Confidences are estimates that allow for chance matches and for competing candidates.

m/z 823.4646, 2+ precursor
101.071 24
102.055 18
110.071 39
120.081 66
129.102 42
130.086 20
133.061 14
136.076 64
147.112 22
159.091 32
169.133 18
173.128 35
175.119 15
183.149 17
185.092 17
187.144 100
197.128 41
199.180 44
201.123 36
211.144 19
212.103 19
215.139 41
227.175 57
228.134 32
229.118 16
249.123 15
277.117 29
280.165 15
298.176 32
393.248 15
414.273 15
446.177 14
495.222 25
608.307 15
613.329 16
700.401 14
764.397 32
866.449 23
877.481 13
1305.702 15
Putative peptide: LLLTEQALGVLSNM[Oxidation]K (prob. 0.90)
Modified residues: oxidation on M14
Theoretical neutral mass: 1644.9120 Da
Bond coverage: 6 of 14
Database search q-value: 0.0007
Neutral mass: 1644.915 Da
Assigned peaks: 147.112 = y1, 495.222 = y4, 608.307 = y5, 764.397 = y7, 877.481 = y8, 227.175 = b2, 129.102 = y1-H2O, 130.086 = y1-NH3, 700.401 = y7-CH4SO, 199.180 = a2, 101.071 = Imm-Q, 102.055 = Imm-E

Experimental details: Sample: Drosophila melanogaster. The enzyme used for digestion was trypsin. Instrument = Q Exactive; fragmentation = HCD.